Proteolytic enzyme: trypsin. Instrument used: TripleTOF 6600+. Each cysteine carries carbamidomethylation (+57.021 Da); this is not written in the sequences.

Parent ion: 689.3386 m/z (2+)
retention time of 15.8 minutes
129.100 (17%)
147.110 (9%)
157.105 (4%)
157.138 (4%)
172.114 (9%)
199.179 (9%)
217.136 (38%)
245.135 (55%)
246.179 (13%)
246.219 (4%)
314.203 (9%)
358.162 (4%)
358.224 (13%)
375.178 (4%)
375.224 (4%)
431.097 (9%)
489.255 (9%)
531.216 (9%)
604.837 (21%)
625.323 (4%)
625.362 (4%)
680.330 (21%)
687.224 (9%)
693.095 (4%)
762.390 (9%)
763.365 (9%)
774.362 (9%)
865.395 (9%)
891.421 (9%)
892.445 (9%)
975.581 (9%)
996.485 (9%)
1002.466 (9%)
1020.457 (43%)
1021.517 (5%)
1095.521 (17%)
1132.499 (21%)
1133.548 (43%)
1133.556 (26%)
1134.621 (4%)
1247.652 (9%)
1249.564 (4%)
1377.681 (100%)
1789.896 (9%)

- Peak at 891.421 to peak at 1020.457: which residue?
  That is a gap of 129.036, so it matches glutamate (E) (residue mass 129.043).

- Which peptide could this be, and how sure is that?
  MLIEETYHDVK
Conf.: confident
Could also be: n/a

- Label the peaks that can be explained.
  precursor (1377.681), b2 (245.135), y8 (1020.457), y9 (1133.548), a2 (217.136), precursor-H2O++ (680.330), b9 (1132.499), y2 (246.179), y1 (147.110), y6 (762.390), y7 (891.421), y8-H2O (1002.466)